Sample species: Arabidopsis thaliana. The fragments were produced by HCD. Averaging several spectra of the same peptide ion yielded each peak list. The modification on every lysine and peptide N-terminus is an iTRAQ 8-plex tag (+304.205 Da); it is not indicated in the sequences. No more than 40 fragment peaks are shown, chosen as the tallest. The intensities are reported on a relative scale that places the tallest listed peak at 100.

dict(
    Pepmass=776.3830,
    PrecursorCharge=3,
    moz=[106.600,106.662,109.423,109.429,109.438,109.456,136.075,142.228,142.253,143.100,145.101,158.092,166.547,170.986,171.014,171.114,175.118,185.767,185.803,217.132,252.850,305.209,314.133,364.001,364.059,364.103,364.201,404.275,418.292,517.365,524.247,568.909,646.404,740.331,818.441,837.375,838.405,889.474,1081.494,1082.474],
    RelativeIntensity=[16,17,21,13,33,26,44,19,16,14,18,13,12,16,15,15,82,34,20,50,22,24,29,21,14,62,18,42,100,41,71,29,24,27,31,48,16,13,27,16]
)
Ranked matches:
  IVEGDAEDLPFPTDYADR, 0.99
Formula: C96[13C]7H155N24[15N]O36; Protein: 2-methyl-6-phytyl-1,4-hydroquinone methyltransferase, chloroplastic (VTE3, Q9LY74); Protein's organism: Arabidopsis thaliana
Assigned peaks: 136.075 (immonium Y), 158.092 (y1-NH3), 175.118 (y1), 305.209 (whole tag), 314.133 (internal-PTD), 418.292 (b1), 517.365 (b2), 524.247 (y4), 646.404 (b3), 740.331 (y6), 818.441 (b5), 837.375 (y7), 889.474 (b6), 1081.494 (y9)